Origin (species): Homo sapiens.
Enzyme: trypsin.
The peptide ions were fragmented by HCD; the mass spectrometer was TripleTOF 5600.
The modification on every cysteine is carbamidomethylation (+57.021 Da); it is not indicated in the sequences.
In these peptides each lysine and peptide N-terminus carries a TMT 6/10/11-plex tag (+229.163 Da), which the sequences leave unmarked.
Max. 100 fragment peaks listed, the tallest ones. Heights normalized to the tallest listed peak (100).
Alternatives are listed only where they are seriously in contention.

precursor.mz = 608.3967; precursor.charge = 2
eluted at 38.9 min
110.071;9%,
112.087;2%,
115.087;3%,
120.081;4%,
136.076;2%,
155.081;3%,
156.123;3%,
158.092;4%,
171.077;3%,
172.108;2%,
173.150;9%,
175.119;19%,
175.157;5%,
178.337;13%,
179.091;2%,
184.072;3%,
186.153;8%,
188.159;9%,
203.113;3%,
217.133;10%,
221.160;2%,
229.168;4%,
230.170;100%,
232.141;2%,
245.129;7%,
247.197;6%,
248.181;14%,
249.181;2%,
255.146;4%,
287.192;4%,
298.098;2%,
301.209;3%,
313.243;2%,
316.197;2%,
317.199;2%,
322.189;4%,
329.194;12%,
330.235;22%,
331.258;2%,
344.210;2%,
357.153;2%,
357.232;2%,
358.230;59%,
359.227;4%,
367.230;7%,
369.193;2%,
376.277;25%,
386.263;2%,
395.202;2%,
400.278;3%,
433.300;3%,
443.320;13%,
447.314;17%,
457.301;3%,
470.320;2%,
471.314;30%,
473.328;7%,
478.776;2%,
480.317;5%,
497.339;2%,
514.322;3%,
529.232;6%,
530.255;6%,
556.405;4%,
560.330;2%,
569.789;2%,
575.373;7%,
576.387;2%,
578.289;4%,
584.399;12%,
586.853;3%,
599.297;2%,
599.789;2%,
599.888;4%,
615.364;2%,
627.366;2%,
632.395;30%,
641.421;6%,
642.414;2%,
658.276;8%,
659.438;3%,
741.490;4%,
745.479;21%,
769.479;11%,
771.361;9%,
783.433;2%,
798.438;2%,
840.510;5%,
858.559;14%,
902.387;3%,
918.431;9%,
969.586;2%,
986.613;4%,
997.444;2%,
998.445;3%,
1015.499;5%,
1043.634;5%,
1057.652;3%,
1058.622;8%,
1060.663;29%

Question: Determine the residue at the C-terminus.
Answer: Residue: lysine (K).

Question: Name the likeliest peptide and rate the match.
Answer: QIIGQAK, very strong

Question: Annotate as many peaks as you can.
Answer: 376.277 -> y1, 447.314 -> y2, 575.373 -> y3, 632.395 -> y4, 745.479 -> y5, 858.559 -> y6, 358.230 -> b1, 471.314 -> b2, 584.399 -> b3, 641.421 -> b4, 769.479 -> b5, 840.510 -> b6, 615.364 -> y4-17, 330.235 -> a1, 443.320 -> a2, 556.405 -> a3, 599.888 -> precursor-17^2, 230.170 -> intact tag